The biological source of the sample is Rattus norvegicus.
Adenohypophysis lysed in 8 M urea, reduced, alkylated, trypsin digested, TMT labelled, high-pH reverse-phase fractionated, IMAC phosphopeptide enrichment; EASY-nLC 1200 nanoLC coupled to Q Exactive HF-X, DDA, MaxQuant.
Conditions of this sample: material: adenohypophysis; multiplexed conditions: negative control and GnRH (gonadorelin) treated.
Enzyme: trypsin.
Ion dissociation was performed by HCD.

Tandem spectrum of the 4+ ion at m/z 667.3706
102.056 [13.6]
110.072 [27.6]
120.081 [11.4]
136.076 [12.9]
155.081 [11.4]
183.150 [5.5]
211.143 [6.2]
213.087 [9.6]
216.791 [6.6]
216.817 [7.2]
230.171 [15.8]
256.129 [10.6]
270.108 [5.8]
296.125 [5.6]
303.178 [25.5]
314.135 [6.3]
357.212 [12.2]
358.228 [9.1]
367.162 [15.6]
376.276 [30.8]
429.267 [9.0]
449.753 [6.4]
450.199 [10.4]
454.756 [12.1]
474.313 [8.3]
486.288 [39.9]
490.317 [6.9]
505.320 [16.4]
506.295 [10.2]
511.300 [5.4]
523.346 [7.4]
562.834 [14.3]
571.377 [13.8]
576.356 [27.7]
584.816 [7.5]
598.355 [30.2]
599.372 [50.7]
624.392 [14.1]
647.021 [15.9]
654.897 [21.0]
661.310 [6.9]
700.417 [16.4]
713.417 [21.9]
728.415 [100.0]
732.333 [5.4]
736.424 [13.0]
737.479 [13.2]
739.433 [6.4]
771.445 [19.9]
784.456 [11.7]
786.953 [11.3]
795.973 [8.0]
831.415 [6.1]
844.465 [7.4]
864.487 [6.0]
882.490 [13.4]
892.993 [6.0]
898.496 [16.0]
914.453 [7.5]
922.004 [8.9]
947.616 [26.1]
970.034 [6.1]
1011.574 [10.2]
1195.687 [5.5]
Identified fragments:
- imm(E), 102.056
- imm(H), 110.072
- imm(Y), 136.076
- internal-PG, 155.081
- internal-PD, 213.087
- intact tag, 230.171
- internal-GPD, 270.108
- internal-PDT-H2O, 296.125
- internal-PDT, 314.135
- y4²⁺, 357.212
- b1, 358.228
- internal-PGPD, 367.162
- y1, 376.276
- b2, 429.267
- y6²⁺, 449.753
- b3, 486.288
- y2, 505.320
- y7²⁺, 506.295
- y8²⁺, 562.834
- a4, 571.377
- y3, 576.356
- y9²⁺, 598.355
- b4, 599.372
- y16³⁺, 647.021
- y10²⁺, 654.897
- a5, 700.417
- y4, 713.417
- b5, 728.415
- y11²⁺, 736.424
- y5, 784.456
- y12²⁺, 786.953
- y13²⁺, 844.465
- b7-H2O, 864.487
- b7, 882.490
- y14²⁺, 892.993
- y6, 898.496
- y16²⁺, 970.034
- y7, 1011.574
Putative peptide: [TMT6plex]-QAGIEPGPDTYLALLNAHAEK[TMT6plex]
Match probability: 99%
Close rivals: none in contention
Mods: a TMT 6/10/11-plex tag on the N-terminus and a TMT 6/10/11-plex tag on K21 | Matched intensity: 72% | Cleavages seen: 19 of 20 | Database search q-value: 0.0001 | Taxon: Rattus norvegicus